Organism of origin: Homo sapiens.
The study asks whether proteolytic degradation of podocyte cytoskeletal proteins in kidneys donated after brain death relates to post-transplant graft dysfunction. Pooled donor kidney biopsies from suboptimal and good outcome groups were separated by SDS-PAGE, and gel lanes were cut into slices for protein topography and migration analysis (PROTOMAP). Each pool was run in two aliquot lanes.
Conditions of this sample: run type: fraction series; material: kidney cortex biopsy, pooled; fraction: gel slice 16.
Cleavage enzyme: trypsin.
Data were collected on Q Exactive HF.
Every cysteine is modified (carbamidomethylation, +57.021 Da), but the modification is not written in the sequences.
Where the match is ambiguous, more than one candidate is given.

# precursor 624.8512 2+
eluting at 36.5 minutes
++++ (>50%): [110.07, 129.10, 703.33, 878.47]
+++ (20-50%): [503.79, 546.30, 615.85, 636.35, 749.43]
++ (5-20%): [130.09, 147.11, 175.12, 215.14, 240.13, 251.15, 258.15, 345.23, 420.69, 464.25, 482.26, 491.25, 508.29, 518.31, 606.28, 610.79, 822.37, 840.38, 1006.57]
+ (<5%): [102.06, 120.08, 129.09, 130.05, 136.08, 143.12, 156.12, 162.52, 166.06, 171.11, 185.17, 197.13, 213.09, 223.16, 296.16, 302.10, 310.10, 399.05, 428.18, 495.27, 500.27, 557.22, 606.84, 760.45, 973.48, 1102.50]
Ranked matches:
1) ELKEIQYGIR - high, 99%
Formula: C56H93N15O17
Precursor mass error: +0.4 ppm
Matched intensity: 39%
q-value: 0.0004
Protein match: Branched-chain-amino-acid aminotransferase, mitochondrial (BCAT2, O15382)
Annotation: 102.06 is a1 | 136.08 is imm Y | 175.12 is y1 | 215.14 is a2 | 345.23 is y3 | 482.26 is b4-H2O | 495.27 is y8-NH3^2 | 500.27 is b4 | 503.79 is y8^2 | 508.29 is y4 | 615.85 is precursor-H2O^2 | 636.35 is y5 | 749.43 is y6 | 878.47 is y7 | 1006.57 is y8